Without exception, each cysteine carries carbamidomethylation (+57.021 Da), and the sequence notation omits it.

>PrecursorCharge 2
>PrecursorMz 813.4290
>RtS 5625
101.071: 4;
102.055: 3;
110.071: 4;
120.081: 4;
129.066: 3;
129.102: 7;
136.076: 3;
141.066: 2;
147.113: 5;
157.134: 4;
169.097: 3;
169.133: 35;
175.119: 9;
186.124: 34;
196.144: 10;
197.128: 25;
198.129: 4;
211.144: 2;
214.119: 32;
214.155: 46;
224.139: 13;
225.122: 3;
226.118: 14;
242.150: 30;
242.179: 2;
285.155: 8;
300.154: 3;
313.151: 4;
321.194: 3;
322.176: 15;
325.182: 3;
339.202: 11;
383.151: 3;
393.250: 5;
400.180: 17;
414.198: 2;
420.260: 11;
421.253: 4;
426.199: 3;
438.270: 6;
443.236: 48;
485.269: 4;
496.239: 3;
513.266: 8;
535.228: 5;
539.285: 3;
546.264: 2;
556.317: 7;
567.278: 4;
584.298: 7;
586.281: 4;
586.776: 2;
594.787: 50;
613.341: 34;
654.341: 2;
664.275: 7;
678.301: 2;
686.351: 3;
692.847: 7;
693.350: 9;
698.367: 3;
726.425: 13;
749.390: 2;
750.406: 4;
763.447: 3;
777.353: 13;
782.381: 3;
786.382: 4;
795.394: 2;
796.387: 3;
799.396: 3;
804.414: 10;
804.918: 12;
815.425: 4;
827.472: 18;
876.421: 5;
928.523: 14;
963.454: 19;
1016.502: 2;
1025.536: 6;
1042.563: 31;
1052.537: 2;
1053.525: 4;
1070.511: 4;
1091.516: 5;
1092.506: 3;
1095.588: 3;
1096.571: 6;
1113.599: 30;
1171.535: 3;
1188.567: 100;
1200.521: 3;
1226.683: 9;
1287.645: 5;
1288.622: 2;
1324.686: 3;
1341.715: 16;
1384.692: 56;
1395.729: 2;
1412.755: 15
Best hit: NVADLANTTIGLPNGR (fairly confident, 90%)
Calculated mass: 1624.8533 Da
Precursor error: -6.0 ppm
Matched intensity: 39%
Observed mass: 1624.843 Da
Order taken from the database: N1-V2, P13-G15
Annotation: y(4) 443.236; a(2) 186.124; y(6) 613.341; b(2) 214.119; y(10) 1042.563; y(11) 1113.599; y(8) 827.472; b(4) 400.180; y(13) 1341.715; y(14) 1412.755; y(9) 928.523; y(7) 726.425; prec-NH3^2+ 804.918; y(12) 1226.683; y(1) 175.119; b(5) 513.266; b(3) 285.155; y(5) 556.317; b(6) 584.298; y(11)-NH3 1096.571; y(10)-NH3 1025.536; b(6)-NH3 567.278; a(5) 485.269; b(11)-NH3 1053.525; y(13)-NH3 1324.686; y(14)-NH3^2+ 698.367; internal-ADL 300.154; y(11)-H2O 1095.588; b(4)-NH3 383.151; b(5)-NH3 496.239; b(8) 799.396; y(14)-NH3 1395.729; b(11)-H2O 1052.537; internal-DLAN 414.198
Apparently also in the isolation window: QLPVPQSVLECAER (2+), giving b(2) 242.150; b(3) 339.202; b(4) 438.270; y(4) 535.228; y(5) 664.275; y(6) 777.353; y(7) 876.421; y(8) 963.454; y(9) 1091.516; y(10) 1188.567; y(12) 1384.692

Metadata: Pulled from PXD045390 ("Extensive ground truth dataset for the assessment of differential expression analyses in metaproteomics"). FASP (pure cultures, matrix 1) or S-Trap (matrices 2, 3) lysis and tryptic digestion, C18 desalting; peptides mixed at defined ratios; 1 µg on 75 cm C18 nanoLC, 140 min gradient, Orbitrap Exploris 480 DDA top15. Proteins were proteolysed with trypsin. Acquisition details: instrument Orbitrap Exploris 480, fragmentation HCD.